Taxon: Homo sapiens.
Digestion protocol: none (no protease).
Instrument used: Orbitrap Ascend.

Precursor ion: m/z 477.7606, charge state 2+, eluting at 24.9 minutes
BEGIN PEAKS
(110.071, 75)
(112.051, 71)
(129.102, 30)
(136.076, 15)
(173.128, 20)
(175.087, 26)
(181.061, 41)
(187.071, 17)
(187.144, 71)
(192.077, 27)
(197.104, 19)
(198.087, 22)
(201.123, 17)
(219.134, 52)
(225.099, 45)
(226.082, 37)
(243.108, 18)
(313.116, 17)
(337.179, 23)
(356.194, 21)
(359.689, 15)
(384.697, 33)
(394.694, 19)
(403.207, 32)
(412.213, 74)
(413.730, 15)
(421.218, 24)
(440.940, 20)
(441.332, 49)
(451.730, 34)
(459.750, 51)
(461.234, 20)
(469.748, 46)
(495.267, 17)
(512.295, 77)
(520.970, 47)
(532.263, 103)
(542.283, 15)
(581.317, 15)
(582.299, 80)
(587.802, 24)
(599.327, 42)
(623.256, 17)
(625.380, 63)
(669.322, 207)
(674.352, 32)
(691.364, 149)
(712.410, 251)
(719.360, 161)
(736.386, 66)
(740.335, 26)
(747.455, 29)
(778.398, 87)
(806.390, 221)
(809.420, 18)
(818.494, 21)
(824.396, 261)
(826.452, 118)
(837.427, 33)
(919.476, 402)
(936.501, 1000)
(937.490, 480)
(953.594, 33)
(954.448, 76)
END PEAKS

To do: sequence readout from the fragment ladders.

With a charge of 2+, the precursor at m/z 477.7606 amounts to 953.507 Da as a neutral molecule.

The y series is read from the C-terminus and starts from water plus a proton (19.018):
y2 219.134: +200.116 = a gap (could be L/I + S, or T + V, in either order)
y3 356.194: +137.060 = H
y4 512.295: +156.101 = R
y5 625.380: +113.085 = L/I
y6 712.410: +87.030 = S
y7 826.452: +114.042 = N
Intact peptide (MH+) less the final y ion: 128.06 = Q

b series from the N-terminal end, starting value H+ (1.007):
b2 243.108: +242.101 = a gap (could be N + Q, in either order)
b? 599.327: +356.219 = a gap, not read here
b? 736.386: +137.059 = H
The last b ion falls 200.12 short of MH+ minus water, which corresponds to a gap (could be L/I + S, or T + V, in either order)

The steps fix QNSLRH<200.116>, where a mass stands for residues that they leave open. I and L are not distinguished.

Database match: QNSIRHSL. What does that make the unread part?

200.116: SL, 200.116 by calculation
Total: 953.504 Da calculated, 953.507 Da from the precursor.

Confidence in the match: 99%
Marked peaks: y2 (219.134), y3 (356.194), y4 (512.295), y5 (625.380), y6 (712.410), y7 (826.452), y7 2+ (413.730), b2 (243.108), b5 (599.327), b6 (736.386), b7 2+ (412.213), y2-H2O (201.123), y4-NH3 (495.267), y7-NH3 (809.420), b2-H2O (225.099), b2-NH3 (226.082), b3-NH3 (313.116), b5-H2O (581.317), b5-NH3 (582.299), b6-NH3 (719.360), b6-H2O 2+ (359.689), b7-NH3 (806.390), b7-H2O 2+ (403.207), immonium H (110.071)